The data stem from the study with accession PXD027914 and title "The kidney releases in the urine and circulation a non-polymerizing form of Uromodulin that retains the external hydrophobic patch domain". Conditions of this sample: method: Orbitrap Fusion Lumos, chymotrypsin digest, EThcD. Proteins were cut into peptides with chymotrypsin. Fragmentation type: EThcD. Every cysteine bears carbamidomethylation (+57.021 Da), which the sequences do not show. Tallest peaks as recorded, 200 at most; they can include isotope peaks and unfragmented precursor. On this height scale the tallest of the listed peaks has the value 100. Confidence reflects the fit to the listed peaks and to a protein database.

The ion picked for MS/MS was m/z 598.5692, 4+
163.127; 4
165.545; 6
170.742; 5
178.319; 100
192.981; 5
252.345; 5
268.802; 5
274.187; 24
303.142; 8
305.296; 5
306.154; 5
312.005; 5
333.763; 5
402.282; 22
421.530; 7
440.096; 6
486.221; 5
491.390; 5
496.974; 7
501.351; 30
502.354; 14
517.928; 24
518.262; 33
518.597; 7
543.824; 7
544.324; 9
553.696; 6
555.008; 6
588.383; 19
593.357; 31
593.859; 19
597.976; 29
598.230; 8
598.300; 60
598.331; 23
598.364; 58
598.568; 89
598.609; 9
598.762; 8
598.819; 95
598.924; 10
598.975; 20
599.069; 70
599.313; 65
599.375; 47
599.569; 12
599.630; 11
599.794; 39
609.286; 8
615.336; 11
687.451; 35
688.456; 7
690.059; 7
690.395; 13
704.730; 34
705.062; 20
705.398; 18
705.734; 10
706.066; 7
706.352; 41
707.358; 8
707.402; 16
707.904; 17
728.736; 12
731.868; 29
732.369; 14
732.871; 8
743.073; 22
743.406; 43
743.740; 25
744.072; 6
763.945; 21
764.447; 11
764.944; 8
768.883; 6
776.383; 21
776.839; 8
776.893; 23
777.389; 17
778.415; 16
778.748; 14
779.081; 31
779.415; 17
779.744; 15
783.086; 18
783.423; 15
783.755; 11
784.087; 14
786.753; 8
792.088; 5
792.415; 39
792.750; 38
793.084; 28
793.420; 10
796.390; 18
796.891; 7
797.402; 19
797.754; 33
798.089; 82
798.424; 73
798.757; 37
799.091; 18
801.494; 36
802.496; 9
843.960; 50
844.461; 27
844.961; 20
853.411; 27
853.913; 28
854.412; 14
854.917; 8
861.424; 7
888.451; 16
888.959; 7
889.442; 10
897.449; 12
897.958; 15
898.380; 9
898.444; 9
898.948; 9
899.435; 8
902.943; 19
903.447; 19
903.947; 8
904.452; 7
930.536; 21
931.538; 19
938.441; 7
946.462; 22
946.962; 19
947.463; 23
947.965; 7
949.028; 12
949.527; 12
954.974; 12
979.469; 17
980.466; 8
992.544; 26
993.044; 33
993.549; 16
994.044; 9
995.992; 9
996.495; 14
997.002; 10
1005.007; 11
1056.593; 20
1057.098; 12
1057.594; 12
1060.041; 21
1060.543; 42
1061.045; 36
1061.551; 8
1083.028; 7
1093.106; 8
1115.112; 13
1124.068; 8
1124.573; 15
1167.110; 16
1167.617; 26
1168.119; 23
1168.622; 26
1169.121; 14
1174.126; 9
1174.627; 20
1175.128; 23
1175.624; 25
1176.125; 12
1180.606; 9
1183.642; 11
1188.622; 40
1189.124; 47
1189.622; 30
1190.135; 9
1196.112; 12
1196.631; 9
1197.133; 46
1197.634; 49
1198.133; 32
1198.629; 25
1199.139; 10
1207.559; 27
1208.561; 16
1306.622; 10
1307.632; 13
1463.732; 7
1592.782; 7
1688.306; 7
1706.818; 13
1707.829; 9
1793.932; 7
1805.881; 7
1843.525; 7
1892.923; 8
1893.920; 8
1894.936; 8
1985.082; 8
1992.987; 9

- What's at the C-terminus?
  Tyrosine, written Y.

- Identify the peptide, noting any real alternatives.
  - KQKVSVNERVMPICLPSKDY	99%

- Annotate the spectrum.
  y5 609.286 | y14++ 861.424 | z6 706.352 | z8 979.469 | z10 1207.559 | z11 1306.622 | z12++ 731.868 | z14++ 853.411 | z15++ 902.943 | z16++ 946.462 | z17++ 995.992 | z18++ 1060.041 | z19++ 1124.068 | c2 274.187 | c3 402.282 | c4 501.351 | c5 588.383 | c6 687.451 | c7 801.494 | c8 930.536 | c9++ 543.824 | c10++ 593.357 | c12++ 707.402 | c13++ 763.945 | c14++ 843.960 | c16++ 949.028 | c17++ 992.544 | c18++ 1056.593 | c18+++ 704.730 | c19+++ 743.073 | z6+H 707.358 | z10+H 1208.561 | z11+H 1307.632 | z12+H 1463.732 | z13+H 1592.782 | z14+H 1706.818 | z15+H 1805.881 | z16+H 1892.923 | prec++++ 598.568 | prec+++ 797.754 | c4 isotope 502.354 | c9++ isotope 544.324 | c10++ isotope 593.859 | prec++++ isotope 598.819 | prec++++ 2nd isotope 599.069 | c6 isotope 688.456 | c18+++ isotope 705.062 | c18+++ 2nd isotope 705.398 | c18+++ 3rd isotope 705.734 | c12++ isotope 707.904 | z12++ isotope 732.369 | z12++ 2nd isotope 732.871 | c19+++ isotope 743.406 | c19+++ 2nd isotope 743.740 | c19+++ 3rd isotope 744.072 | c13++ isotope 764.447 | c13++ 2nd isotope 764.944 | prec+++ isotope 798.089 | prec+++ 2nd isotope 798.424 | prec+++ 3rd isotope 798.757 | c7 isotope 802.496 | c14++ isotope 844.461 | c14++ 2nd isotope 844.961 | z14++ isotope 853.913 | z14++ 2nd isotope 854.412 | z14++ 3rd isotope 854.917 | z15++ isotope 903.447 | z15++ 2nd isotope 903.947 | z15++ 3rd isotope 904.452 | c8 isotope 931.538 | z16++ isotope 946.962 | z16++ 2nd isotope 947.463 | z16++ 3rd isotope 947.965 | c16++ isotope 949.527 | z8 isotope 980.466 | c17++ isotope 993.044 | c17++ 2nd isotope 993.549 | c17++ 3rd isotope 994.044 | z17++ isotope 996.495 | z17++ 2nd isotope 997.002 | c18++ isotope 1057.098 | c18++ 2nd isotope 1057.594 | z18++ isotope 1060.543 | z18++ 2nd isotope 1061.045 | z18++ 3rd isotope 1061.551 | z19++ isotope 1124.573 | z14+H isotope 1707.829 | z16+H isotope 1893.920 | z16+H 2nd isotope 1894.936

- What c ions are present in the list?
  c2, c3, c4, c5, c6, c7, c8, c9, c10, c12, c13, c14, c16, c17, c18 and c19.